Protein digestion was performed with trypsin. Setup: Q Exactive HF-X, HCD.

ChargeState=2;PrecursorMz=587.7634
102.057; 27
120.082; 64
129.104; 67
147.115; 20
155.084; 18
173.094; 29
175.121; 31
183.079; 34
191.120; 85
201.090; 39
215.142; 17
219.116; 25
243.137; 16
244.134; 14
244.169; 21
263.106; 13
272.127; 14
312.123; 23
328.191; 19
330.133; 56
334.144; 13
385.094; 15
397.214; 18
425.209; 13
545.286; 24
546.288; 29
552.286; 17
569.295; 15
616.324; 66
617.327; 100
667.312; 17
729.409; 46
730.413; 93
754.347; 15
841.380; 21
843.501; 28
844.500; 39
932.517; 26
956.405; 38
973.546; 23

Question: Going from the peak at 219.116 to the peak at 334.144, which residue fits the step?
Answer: Observed difference: 115.028. Matching residue: aspartate (D). Residue mass: 115.027.

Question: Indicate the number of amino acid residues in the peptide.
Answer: 11 residues.

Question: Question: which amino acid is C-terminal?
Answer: It is lysine (K).

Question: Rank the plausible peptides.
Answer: AFDSSN(deam)GFNSK (0.98)

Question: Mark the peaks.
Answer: 191.120 [a2], 129.104 [y1-H2O], 120.082 [Imm-F], 956.405 [y9], 219.116 [b2], 841.380 [y8], 147.115 [y1], 667.312 [y6], 552.286 [y5], 754.347 [y7], 334.144 [b3]

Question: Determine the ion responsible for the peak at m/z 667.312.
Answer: The peak at m/z 667.312 belongs to y6, i.e. the last 6 residues (NGFNSK), charge 1+.

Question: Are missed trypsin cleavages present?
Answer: No missed cleavages.